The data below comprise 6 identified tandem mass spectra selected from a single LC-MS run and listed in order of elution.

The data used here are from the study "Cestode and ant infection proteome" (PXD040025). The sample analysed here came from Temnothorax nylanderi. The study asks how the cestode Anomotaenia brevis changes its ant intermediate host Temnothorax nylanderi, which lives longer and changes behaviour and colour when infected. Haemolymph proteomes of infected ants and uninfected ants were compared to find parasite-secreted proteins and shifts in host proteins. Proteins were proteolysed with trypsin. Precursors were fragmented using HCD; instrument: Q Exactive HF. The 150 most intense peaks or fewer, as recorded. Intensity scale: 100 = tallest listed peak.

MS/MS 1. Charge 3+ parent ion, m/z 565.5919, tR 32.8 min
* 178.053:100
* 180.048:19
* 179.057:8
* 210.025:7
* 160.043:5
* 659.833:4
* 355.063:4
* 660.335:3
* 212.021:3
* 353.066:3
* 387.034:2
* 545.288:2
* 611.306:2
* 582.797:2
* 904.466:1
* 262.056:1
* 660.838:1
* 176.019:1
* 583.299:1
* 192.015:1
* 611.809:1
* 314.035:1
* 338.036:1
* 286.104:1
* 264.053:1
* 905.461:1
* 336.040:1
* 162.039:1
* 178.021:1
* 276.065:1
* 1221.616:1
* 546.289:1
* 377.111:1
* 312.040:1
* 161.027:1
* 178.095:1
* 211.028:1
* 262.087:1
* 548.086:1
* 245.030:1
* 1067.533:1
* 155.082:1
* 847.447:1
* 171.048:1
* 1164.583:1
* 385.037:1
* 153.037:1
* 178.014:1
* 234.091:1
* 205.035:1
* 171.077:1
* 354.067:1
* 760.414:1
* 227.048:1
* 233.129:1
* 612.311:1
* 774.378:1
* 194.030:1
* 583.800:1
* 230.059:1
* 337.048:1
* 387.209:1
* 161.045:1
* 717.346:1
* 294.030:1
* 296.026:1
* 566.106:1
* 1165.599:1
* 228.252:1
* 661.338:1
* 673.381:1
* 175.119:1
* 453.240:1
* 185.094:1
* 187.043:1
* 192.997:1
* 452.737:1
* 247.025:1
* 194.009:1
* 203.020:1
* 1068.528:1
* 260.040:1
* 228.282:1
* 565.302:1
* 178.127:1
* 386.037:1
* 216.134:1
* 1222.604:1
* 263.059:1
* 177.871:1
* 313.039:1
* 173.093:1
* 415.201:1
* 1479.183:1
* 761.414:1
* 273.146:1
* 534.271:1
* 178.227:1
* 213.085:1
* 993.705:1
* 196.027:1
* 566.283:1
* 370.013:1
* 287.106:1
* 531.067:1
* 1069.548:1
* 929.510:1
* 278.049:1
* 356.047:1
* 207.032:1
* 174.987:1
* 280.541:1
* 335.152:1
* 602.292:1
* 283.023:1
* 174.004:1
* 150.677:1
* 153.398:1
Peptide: TC[Carbamidomethyl]DPGPYGSSKPIC[Carbamidomethyl]R (highly likely)
Modifications: carbamidomethylation on C2 and carbamidomethylation on C14
Mass error: -0.8 ppm
Explained intensity: 13%
Fragment ions:
175.119 → y1
234.091 → a2
262.087 → b2
273.146 → y4^2
335.152 → y2
377.111 → b3
452.737 → y8^2
453.240 → y8^2 isotope
534.271 → y9^2
545.288 → y4
546.289 → y4 isotope
582.797 → y10^2
583.299 → y10^2 isotope
583.800 → y10^2 2nd isotope
611.306 → y11^2
611.809 → y11^2 isotope
612.311 → y11^2 2nd isotope
659.833 → y12^2
660.335 → y12^2 isotope
660.838 → y12^2 2nd isotope
661.338 → y12^2 3rd isotope
673.381 → y5
717.346 → y13^2
760.414 → y6
761.414 → y6 isotope
847.447 → y7
904.466 → y8
1067.533 → y9
1068.528 → y9 isotope
1164.583 → y10
1221.616 → y11

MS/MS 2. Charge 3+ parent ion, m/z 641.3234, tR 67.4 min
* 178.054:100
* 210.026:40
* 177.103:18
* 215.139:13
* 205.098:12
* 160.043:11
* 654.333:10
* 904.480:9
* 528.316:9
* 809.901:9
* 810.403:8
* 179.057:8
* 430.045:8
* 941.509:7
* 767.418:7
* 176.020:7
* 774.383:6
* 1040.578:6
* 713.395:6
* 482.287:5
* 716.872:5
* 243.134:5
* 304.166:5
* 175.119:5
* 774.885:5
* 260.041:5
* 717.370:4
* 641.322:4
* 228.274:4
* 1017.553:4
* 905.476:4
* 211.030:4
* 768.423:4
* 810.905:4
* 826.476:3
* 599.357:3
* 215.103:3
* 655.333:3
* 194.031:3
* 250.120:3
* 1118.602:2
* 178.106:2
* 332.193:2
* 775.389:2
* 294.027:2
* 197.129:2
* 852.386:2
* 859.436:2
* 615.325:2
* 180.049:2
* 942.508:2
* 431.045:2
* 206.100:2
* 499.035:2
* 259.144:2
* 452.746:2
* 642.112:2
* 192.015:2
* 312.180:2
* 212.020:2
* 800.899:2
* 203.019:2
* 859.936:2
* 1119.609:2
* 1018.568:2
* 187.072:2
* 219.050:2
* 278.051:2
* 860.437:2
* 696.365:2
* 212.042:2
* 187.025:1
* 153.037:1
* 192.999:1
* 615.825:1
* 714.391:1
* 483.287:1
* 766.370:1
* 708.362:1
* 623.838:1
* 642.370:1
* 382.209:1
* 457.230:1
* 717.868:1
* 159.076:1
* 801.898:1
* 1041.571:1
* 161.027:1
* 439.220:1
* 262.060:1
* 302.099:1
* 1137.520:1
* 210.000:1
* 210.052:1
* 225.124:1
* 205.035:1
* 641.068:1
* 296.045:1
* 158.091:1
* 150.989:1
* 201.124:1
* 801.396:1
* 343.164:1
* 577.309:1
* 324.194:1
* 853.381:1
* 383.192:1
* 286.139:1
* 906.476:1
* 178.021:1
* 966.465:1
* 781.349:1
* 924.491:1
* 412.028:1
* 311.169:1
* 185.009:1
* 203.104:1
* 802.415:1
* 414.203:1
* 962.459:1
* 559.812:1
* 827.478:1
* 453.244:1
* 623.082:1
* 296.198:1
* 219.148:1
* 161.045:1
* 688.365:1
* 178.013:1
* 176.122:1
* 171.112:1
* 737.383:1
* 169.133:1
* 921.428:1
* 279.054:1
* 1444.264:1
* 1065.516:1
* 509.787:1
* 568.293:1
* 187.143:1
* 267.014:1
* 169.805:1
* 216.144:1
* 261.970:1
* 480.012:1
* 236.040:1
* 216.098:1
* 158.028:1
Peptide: GFVADGEQTLHLGDAVHR (almost certain)
Modifications: none
Mass error: +2.2 ppm
Explained intensity: 33%
Fragment ions:
158.091 → y1-NH3
175.119 → y1
176.122 → y1 isotope
177.103 → a2
205.098 → b2
206.100 → b2 isotope
286.139 → int VAD
302.099 → int DGE
304.166 → b3
312.180 → y2
343.164 → int VADG
452.746 → y8^2
453.244 → y8^2 isotope
482.287 → y4
483.287 → y4 isotope
559.812 → y10^2
615.325 → y11-NH3^2
615.825 → y11-NH3^2 isotope
623.838 → y11^2
641.322 → precursor^3
654.333 → y6
655.333 → y6 isotope
688.365 → y12^2
708.362 → y13-NH3^2
716.872 → y13^2
717.370 → y13^2 isotope
717.868 → y13^2 2nd isotope
767.418 → y7
768.423 → y7 isotope
774.383 → y14^2
774.885 → y14^2 isotope
775.389 → y14^2 2nd isotope
800.899 → y15-H2O^2
801.396 → y15-H2O^2 isotope
801.898 → y15-H2O^2 2nd isotope
809.901 → y15^2
810.403 → y15^2 isotope
810.905 → y15^2 2nd isotope
859.436 → y16^2
859.936 → y16^2 isotope
860.437 → y16^2 2nd isotope
904.480 → y8
905.476 → y8 isotope
906.476 → y8 2nd isotope
1017.553 → y9
1118.602 → y10
1119.609 → y10 isotope

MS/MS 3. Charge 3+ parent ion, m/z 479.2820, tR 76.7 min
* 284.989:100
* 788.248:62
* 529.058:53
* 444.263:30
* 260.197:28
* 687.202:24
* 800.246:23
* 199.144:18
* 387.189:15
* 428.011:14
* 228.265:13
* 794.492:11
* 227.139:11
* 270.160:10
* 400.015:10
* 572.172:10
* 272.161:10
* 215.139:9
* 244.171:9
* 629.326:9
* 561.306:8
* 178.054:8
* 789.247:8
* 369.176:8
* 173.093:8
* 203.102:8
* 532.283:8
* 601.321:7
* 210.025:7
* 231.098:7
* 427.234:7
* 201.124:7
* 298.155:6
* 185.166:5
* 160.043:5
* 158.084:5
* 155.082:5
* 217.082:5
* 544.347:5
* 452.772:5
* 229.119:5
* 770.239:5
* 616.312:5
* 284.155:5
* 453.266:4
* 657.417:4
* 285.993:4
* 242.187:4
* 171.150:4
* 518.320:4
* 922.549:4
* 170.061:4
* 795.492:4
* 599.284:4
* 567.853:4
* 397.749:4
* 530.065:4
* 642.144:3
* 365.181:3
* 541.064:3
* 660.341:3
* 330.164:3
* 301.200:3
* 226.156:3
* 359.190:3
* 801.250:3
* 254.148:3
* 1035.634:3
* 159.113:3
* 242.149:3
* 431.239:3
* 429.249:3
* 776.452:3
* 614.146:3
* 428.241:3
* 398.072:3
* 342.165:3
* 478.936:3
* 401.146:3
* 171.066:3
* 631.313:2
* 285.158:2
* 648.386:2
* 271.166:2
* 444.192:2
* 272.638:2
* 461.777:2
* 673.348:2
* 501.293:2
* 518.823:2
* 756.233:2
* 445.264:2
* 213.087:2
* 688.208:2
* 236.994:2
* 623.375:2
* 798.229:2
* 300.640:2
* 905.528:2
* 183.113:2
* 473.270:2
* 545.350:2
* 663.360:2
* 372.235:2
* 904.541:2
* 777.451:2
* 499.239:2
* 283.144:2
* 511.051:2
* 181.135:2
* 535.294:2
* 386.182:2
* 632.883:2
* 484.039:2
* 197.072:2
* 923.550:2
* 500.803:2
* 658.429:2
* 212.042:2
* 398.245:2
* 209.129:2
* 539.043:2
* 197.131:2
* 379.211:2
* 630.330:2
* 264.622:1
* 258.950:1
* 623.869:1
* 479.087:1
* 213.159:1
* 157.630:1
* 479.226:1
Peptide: ATEVIQHLNGLLK (highly likely)
Modifications: none
Mass error: +3.3 ppm
Explained intensity: 13%
Fragment ions:
155.082 → b2-H2O
173.093 → b2
242.187 → y2-H2O
260.197 → y2
397.749 → y7^2
453.266 → y8-NH3^2
461.777 → y8^2
518.320 → y9^2
518.823 → y9^2 isotope
532.283 → b10^2
544.347 → y5
545.350 → y5 isotope
567.853 → y10^2
623.375 → y11-H2O^2
794.492 → y7
795.492 → y7 isotope
905.528 → y8-NH3
922.549 → y8
923.550 → y8 isotope
1035.634 → y9

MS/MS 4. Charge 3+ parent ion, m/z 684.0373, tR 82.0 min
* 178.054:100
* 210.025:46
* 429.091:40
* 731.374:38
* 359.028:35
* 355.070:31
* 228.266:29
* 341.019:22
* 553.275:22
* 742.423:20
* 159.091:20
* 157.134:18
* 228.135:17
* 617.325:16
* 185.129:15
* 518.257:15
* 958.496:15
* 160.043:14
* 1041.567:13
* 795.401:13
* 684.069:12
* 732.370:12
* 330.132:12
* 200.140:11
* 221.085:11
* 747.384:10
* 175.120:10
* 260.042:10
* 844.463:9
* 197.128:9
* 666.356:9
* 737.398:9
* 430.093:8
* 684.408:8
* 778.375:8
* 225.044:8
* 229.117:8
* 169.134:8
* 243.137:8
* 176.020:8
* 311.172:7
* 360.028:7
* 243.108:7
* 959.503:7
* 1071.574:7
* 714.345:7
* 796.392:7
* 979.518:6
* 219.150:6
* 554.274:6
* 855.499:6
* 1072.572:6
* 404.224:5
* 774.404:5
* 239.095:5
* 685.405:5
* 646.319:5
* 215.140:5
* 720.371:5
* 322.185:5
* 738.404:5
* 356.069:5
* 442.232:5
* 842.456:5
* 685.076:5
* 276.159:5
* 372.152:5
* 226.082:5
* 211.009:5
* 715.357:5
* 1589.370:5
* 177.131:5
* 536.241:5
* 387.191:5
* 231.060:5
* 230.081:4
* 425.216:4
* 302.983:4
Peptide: IAPVNNQIEININVNQEK (almost certain)
Modifications: none
Mass error: +2.2 ppm
Explained intensity: 20%
Fragment ions:
157.134 → a2
185.129 → b2
276.159 → y2
387.191 → y3-NH3
518.257 → y4
617.325 → y5
714.345 → y6-NH3
720.371 → b7-NH3
731.374 → y6
737.398 → b7
738.404 → b7 isotope
844.463 → y7
958.496 → y8
959.503 → y8 isotope
979.518 → b9
1071.574 → y9
1072.572 → y9 isotope

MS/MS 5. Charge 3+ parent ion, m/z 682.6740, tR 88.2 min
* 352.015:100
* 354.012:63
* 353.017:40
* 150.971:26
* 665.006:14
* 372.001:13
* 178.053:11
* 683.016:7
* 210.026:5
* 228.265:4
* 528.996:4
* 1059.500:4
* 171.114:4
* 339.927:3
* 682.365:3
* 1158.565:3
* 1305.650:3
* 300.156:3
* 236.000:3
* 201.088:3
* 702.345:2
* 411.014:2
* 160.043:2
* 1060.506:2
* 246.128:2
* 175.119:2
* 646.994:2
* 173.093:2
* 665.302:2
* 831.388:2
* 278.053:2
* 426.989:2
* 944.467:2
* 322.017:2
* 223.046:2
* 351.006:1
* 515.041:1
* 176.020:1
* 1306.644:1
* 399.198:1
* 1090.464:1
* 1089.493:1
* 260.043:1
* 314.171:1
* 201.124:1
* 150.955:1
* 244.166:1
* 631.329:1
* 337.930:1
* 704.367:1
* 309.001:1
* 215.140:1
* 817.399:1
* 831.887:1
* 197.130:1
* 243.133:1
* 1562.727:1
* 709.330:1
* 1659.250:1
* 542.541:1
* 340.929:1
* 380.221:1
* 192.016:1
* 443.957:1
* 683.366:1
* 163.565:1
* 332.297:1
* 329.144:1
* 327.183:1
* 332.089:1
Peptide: VAELAEQFVDLETTTHDK (highly likely)
Modifications: none
Mass error: +2.4 ppm
Explained intensity: 8%
Fragment ions:
171.114 → b2
300.156 → b3
399.198 → y3
702.345 → y6
817.399 → y14^2
831.388 → y7
944.467 → y8
1059.500 → y9
1060.506 → y9 isotope
1158.565 → y10
1305.650 → y11
1306.644 → y11 isotope
1562.727 → y13

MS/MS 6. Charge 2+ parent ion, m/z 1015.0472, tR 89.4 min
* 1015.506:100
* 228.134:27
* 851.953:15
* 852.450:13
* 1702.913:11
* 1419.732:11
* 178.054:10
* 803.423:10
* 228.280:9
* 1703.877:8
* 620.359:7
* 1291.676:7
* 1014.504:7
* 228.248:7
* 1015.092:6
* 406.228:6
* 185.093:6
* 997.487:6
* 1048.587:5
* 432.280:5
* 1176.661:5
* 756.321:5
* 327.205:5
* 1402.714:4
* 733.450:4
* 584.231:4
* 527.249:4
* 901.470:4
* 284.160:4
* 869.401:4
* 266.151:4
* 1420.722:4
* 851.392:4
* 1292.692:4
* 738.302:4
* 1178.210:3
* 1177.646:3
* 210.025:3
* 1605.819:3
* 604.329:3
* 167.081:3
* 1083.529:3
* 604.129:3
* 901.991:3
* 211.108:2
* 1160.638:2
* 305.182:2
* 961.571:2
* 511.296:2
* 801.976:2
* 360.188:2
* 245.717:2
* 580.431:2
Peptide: INVPSVQDQSDIITITGTK (almost certain)
Modifications: none
Mass error: +2.9 ppm
Explained intensity: 44%
Fragment ions:
167.081 → int PS-H2O
185.093 → int PS
211.108 → b2-NH3
228.134 → b2
266.151 → int VPS-H2O
284.160 → int VPS
305.182 → y3
327.205 → b3
406.228 → y4
511.296 → b5
527.249 → int PSVQD
620.359 → y6
733.450 → y7
803.423 → y15^2
851.953 → y16^2
852.450 → y16^2 isotope
901.470 → y17^2
961.571 → y9
1048.587 → y10
1176.661 → y11
1291.676 → y12
1402.714 → y13-NH3
1419.732 → y13
1605.819 → y15
1702.913 → y16